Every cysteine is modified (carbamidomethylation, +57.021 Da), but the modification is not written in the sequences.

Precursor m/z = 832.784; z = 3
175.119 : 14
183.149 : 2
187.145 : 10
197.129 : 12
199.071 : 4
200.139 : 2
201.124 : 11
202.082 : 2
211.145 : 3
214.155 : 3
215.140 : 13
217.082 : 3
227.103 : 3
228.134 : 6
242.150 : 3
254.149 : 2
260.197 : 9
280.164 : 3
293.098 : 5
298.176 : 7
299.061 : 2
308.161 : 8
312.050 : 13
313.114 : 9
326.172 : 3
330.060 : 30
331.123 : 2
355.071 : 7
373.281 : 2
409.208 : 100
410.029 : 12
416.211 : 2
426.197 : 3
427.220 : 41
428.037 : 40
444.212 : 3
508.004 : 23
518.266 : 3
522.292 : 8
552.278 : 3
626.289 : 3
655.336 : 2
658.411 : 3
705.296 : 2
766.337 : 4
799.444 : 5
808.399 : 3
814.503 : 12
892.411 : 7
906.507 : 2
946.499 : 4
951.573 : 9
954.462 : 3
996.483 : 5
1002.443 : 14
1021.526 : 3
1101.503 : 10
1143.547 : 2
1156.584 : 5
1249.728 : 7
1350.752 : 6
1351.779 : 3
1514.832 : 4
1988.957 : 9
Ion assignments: [(260.197, "y2 +LK"), (373.281, "y3 +L"), (187.145, "y3^2"), (658.411, "y6 +DVA"), (814.503, "y8 +GV"), (1249.728, "y12"), (326.172, "b3 +(-17.03)-QTI"), (427.220, "b4 +T"), (308.161, "b3-H2O"), (409.208, "b4-H2O"), (522.292, "b5-H2O"), (298.176, "a3"), (197.129, "int(TI-H2O)"), (199.071, "int(SE-H2O)"), (202.082, "int(GGS)"), (214.155, "int(QL-CO)"), (215.140, "int(TI)"), (217.082, "int(SE)"), (228.134, "int(IGG)"), (242.150, "int(QL)"), (331.123, "int(GGSE)")]
Leading candidate: (-17.03)-QTITIGGSEIYTGQLHGVDVALLK
Estimated probability: 0.90
Runners-up: n/a
Modified residues: cyclisation to pyroglutamate on the N-terminus | Chemical formula: C112H182N28O36 | Explained intensity: 46% | Bond coverage: 7 of 23 | Residues whose order the peaks leave open: Q1-I3, I5-T12, G13-H16, G17-V18, D19-A21, L23-K24

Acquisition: The peptides come from proteins digested with trypsin.